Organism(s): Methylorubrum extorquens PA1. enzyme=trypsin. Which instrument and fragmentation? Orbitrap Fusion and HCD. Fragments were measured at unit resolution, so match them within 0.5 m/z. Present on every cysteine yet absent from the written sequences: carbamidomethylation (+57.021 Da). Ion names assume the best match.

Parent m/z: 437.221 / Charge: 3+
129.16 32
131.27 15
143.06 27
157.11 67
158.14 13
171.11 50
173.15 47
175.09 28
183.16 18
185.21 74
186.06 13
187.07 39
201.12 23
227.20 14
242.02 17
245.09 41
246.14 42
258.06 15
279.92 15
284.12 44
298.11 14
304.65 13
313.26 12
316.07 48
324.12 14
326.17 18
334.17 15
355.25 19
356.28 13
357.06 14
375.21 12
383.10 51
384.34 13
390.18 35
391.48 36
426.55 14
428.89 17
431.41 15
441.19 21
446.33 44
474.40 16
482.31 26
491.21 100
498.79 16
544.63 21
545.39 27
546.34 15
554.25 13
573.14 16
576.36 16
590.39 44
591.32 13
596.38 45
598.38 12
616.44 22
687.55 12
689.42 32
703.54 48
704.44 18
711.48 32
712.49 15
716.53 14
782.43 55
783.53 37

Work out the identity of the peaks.
175.09 [y1], 246.14 [y2], 383.10 [y3], 482.31 [y4], 596.38 [y5], 711.48 [y6], 782.43 [y7], 441.19 [y8++], 498.79 [y9++], 185.21 [b2], 157.11 [a2 or y1-H2O], 431.41 [prec-H2O+++], 712.49 [y6 13C]

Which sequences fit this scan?
IAEDVADNVHAR
Confidence: near certain, 99%

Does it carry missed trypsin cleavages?
None were missed.

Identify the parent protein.
Sel1 domain protein repeat-containing protein (TK0001_2485, A0A2N9ANZ4), residues 318 to 329 (other genes whose proteins hold it: 1).

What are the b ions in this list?
b2.